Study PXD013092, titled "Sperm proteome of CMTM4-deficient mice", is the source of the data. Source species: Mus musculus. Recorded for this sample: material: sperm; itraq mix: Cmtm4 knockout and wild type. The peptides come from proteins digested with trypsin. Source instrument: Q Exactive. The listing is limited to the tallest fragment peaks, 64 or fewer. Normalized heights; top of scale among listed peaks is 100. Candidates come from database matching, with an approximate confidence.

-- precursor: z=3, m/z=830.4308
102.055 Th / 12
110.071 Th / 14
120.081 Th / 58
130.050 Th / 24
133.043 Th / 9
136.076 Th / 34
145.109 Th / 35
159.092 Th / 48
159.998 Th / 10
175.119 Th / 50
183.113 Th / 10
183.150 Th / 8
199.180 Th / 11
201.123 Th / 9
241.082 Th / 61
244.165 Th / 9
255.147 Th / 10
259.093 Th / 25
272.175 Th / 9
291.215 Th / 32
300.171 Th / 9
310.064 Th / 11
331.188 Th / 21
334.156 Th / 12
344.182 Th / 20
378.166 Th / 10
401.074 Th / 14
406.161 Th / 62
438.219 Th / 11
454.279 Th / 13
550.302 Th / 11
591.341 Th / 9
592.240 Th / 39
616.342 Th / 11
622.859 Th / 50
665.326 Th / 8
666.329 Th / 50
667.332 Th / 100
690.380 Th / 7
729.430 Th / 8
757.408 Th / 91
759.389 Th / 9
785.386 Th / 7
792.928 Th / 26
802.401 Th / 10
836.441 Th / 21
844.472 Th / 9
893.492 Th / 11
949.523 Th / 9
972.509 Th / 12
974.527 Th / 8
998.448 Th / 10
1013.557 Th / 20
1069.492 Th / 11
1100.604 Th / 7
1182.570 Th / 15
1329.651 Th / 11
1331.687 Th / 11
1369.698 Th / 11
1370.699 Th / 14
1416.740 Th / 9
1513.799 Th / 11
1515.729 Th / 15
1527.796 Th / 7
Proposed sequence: (ac)-SEFWLISAPGDK(itraq4)ENLQALER, probability 99%
Mods: acetylation on the N-terminus and an iTRAQ 4-plex tag on K12
Molecular formula: C109[13C]3H173N28[15N]O35
Calculated monoisotopic mass: 2488.2720 Da
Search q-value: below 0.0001
Source protein: V-type proton ATPase subunit C 2 (Atp6v1c2, Q99L60)
Taxon: Mus musculus
Precursor neutral mass: 2488.271 Da
What each peak is:
102.055 → a1
120.081 → Imm-F
130.050 → b1
145.109 → cleaved tag
159.092 → Imm-W
175.119 → y1
183.113 → int. IS-H2O
201.123 → int. IS
241.082 → b2-H2O
259.093 → b2
272.175 → int. WL-CO
300.171 → int. WL
334.156 → int. FW
378.166 → a3
406.161 → b3
592.240 → b4
616.342 → y5
622.859 → y9²⁺
729.430 → y6
757.408 → y12²⁺
759.389 → b12²⁺
785.386 → int. PGDK(itraq4)EN
792.928 → y13²⁺
836.441 → y14²⁺
949.523 → y16²⁺
972.509 → y8
1416.740 → y11
1513.799 → y12